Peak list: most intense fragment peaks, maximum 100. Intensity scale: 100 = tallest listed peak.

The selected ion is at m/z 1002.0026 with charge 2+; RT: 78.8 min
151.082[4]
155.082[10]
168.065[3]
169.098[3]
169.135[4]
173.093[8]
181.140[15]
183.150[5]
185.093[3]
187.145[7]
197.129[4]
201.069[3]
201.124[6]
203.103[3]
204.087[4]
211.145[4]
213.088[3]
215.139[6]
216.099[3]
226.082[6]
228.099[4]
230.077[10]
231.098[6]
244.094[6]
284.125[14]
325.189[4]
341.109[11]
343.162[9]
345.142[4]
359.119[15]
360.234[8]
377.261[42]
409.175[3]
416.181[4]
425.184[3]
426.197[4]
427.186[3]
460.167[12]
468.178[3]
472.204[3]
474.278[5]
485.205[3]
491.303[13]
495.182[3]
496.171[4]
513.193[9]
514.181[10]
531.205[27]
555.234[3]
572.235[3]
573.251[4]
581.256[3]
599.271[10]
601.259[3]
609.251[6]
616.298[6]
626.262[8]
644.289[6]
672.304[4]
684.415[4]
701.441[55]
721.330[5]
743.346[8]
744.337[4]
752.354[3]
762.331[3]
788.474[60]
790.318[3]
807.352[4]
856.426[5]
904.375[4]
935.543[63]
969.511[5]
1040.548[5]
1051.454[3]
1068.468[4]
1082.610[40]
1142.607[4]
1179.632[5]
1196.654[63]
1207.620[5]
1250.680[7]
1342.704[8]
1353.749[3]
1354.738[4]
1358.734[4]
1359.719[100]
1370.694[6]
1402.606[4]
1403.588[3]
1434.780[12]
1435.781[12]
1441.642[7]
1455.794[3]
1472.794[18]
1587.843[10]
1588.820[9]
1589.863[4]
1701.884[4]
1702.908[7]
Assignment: ATENDIYNFFSPLNPVR[+6.0201]
Probability: 99%
Formula: C85[13C]6H133N23O28 | Precursor mass error: +0.7 ppm | Intensity explained: 75% | Backbone bonds with an ion: 13 of 16 | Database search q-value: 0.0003
Peak labels:
y1: 181.140
y3: 377.261
y4: 491.303
y6: 701.441
y7: 788.474
y8: 935.543
y9: 1082.610
y10: 1196.654
y11: 1359.719
y12: 1472.794
y13: 1587.843
y14: 1701.884
b2: 173.093
b4: 416.181
b5: 531.205
b6: 644.289
b7: 807.352
b9: 1068.468
y3-NH3: 360.234
y4-NH3: 474.278
y6-NH3: 684.415
y10-NH3: 1179.632
y11-NH3: 1342.704
b2-H2O: 155.082
b3-H2O: 284.125
b5-H2O: 513.193
b5-NH3: 514.181
b8-NH3: 904.375
a6: 616.298
int(PV-CO): 169.135
int(PL-CO): 183.150
int(SP): 185.093
int(PV): 197.129
int(TE-CO): 203.103
int(PL): 211.145
int(TE-H2O): 213.088
int(EN-CO): 216.099
int(EN-H2O): 226.082
int(ND): 230.077
int(TE): 231.098
int(EN): 244.094
int(PLN): 325.189
int(END-H2O): 341.109
int(NDI): 343.162
int(TEN): 345.142
int(END): 359.119
int(YNF): 425.184
int(TEND): 460.167
int(ENDI): 472.204

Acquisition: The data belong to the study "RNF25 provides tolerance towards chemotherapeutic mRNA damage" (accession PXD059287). The sample originates from Homo sapiens. Recorded for this sample: strain: HAP1; material: cells; dose: 5 µM; time: 4 hours; extract: diGly (ubiquitin remnant) peptide enrichment. Peptides were produced with trypsin as the protease. Data were collected with HCD fragmentation on Q Exactive Plus.